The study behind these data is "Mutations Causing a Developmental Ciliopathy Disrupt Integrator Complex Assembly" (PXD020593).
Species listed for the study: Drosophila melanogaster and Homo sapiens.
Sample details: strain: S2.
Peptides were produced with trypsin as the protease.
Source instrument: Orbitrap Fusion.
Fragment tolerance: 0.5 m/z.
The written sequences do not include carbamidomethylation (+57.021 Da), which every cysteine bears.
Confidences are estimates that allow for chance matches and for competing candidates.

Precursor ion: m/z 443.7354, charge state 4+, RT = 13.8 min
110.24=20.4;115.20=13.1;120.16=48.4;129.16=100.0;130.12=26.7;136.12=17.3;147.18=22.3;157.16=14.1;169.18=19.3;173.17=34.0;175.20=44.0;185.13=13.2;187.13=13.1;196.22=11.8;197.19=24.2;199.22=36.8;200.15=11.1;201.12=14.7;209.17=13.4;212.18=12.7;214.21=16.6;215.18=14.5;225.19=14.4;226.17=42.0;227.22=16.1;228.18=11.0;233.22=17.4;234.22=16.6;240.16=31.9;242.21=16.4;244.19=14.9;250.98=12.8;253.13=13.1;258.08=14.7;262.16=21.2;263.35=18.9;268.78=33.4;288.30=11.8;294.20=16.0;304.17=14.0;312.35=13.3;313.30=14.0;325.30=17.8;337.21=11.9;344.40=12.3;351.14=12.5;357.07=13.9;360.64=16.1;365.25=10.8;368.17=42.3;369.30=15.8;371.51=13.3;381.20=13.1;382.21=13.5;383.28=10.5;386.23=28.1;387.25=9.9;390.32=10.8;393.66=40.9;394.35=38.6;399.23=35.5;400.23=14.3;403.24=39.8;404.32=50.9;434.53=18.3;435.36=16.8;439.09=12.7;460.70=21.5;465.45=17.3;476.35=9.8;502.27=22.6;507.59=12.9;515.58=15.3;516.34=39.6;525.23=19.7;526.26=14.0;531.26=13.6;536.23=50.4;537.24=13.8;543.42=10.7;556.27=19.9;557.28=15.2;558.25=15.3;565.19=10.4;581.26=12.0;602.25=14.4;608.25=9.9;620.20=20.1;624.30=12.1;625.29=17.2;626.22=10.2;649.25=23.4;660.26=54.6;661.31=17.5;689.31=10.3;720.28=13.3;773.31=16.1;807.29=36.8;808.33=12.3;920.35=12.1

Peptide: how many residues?
Number of residues: 15.

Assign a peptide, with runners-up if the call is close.
- EQQPQIQISAIHHSR (confidence 99%)

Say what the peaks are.
  175.20 y(1)
  262.16 y(2)
  399.23 y(3)
  536.23 y(4)
  268.78 y(4)²⁺
  649.25 y(5)
  720.28 y(6)
  807.29 y(7)
  404.32 y(7)²⁺
  920.35 y(8)
  460.70 y(8)²⁺
  581.26 y(10)²⁺
  258.08 b(2)
  386.23 b(3)
  240.16 b(2)-H2O
  368.17 b(3)-H2O
  110.24 imm. H
  387.25 b(3) isotope
  537.24 y(4) isotope
  808.33 y(7) isotope

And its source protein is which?
CDK2-associated protein 1, isoform B (CDK2AP1, M9PEA2, Drosophila melanogaster), residues 40 to 54.

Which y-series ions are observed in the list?
y1, y2, y3, y4, y5, y6, y7, y8 and y10.

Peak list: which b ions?
b2 and b3.